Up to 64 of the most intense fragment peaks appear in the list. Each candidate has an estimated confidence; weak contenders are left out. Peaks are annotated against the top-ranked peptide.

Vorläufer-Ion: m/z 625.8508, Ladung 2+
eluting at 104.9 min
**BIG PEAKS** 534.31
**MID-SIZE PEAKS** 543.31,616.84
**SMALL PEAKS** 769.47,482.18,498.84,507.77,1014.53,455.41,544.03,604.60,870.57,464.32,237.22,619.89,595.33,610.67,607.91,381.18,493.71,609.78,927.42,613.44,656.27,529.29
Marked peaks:
ion	m/z
precursor-H2O(2+)	616.84
b5	769.47
y5	482.18
b8	1014.53
b6	870.57
y4	381.18
Candidates, best first:
- [TMT6plex]-QLNAITGSAF	99%
Modified residues: a TMT 6/10/11-plex tag on the N-terminus; Elemental formula: C53[13C]4H92N13[15N]O17; Monoisotopic mass: 1249.6869 Da; Intensity explained: 19%; Backbone bonds with an ion: 3 of 9; From protein: Netrin receptor DCC (Dcc, P70211); Position in protein: 1438-1447; Taxon: Mus musculus; Precursor neutral mass: 1249.687 Da

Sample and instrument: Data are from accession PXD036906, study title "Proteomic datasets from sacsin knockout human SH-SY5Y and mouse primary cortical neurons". Origin (species): Mus musculus. The enzyme used for digestion was trypsin. How were the ions fragmented? By CID. Expect fragment mass errors of up to 0.5 m/z.